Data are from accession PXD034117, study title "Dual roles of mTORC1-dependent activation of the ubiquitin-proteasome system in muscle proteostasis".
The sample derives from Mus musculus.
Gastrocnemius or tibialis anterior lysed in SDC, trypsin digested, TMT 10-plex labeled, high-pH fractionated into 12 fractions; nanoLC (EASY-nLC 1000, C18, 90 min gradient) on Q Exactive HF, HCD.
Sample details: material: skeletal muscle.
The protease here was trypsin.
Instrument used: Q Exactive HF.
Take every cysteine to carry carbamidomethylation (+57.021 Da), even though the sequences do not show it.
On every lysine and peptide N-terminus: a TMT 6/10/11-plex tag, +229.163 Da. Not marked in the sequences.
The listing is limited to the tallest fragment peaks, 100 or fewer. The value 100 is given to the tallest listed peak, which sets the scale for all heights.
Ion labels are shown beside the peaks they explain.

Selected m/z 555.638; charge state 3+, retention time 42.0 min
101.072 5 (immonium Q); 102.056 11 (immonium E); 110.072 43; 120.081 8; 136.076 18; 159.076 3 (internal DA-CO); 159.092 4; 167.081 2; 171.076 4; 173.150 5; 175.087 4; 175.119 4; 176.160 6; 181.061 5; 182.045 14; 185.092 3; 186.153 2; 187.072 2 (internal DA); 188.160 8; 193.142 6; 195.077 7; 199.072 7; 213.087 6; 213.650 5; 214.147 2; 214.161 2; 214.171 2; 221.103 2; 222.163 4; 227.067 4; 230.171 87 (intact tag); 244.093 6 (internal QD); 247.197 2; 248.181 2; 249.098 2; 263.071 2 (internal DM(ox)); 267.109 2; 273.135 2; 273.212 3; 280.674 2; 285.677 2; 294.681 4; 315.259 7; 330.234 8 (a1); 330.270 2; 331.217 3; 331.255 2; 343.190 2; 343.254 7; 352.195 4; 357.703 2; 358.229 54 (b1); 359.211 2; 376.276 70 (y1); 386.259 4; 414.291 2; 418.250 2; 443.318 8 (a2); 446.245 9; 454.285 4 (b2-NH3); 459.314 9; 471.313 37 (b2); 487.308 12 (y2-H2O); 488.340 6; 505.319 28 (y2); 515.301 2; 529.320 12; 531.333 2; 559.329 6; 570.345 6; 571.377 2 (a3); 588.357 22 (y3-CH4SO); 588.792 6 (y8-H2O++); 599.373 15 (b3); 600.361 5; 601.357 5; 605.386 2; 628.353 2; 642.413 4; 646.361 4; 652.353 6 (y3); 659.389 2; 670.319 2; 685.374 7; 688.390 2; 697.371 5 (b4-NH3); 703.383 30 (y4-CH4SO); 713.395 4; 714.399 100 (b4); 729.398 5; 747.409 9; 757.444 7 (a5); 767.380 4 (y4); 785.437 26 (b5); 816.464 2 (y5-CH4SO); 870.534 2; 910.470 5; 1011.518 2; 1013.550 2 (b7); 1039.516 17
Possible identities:
1. QIQDAIDM(ox)EK, probability 99%
Mods: oxidation on M8 | Molecular formula: C65[13C]8H123N15[15N]2O24S | Monoisotopic mass: 1663.8857 Da | Share of listed intensity explained: 61% | Protein match: ATP synthase peripheral stalk subunit b, mitochondrial (Atp5pb, Q9CQQ7) | Protein's organism: Mus musculus | Observed mass: 1663.892 Da | Residues the ladder does not order: none